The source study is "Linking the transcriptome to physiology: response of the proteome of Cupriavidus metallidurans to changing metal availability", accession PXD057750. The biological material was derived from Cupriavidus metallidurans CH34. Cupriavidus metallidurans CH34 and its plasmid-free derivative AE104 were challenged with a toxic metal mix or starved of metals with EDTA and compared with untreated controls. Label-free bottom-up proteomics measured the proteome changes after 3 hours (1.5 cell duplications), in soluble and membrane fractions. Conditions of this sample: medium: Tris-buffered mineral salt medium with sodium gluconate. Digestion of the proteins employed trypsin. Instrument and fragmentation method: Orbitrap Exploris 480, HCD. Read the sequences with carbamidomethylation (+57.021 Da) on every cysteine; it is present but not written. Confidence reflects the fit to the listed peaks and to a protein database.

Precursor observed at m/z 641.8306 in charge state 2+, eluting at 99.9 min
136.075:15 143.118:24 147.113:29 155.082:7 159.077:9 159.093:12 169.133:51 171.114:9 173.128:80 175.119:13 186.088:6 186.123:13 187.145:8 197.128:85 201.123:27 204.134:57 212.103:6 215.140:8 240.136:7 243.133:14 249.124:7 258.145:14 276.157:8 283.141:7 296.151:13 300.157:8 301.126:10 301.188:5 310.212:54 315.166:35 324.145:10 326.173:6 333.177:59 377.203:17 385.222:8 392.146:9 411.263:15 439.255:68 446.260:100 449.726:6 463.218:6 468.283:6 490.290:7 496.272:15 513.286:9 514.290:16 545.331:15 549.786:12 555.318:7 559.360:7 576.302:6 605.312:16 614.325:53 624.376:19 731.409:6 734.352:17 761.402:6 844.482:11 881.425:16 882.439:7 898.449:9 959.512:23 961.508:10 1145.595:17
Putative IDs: {"HWDLGDIISAR": 0.90}
PTMs: none
Calculated mass: 1281.6466 Da
Share of listed intensity explained: 9%
Bonds covered: 6 of 10
From protein: Lysine--tRNA ligase (lysS, Q1LPK6)
Organism: Cupriavidus metallidurans
Peak assignments:
136.075 15 none
143.118 24 none
147.113 29 none
155.082 7 none
159.077 9 none
159.093 12 imm(W)
169.133 51 none
171.114 9 none
173.128 80 none
175.119 13 y1
186.088 6 none
186.123 13 none
187.145 8 none
197.128 85 none
201.123 27 none
204.134 57 none
212.103 6 none
215.140 8 none
240.136 7 none
243.133 14 none
249.124 7 none
258.145 14 none
276.157 8 none
283.141 7 none
296.151 13 a2
300.157 8 none
301.126 10 none
301.188 5 none
310.212 54 none
315.166 35 none
324.145 10 b2
326.173 6 none
333.177 59 none
377.203 17 none
385.222 8 none
392.146 9 none
411.263 15 none
439.255 68 none
446.260 100 none
449.726 6 none
463.218 6 none
468.283 6 none
490.290 7 none
496.272 15 none
513.286 9 none
514.290 16 none
545.331 15 none
549.786 12 none
555.318 7 none
559.360 7 y5
576.302 6 none
605.312 16 none
614.325 53 none
624.376 19 none
731.409 6 y7
734.352 17 none
761.402 6 none
844.482 11 y8
881.425 16 none
882.439 7 none
898.449 9 none
959.512 23 y9
961.508 10 none
1145.595 17 y10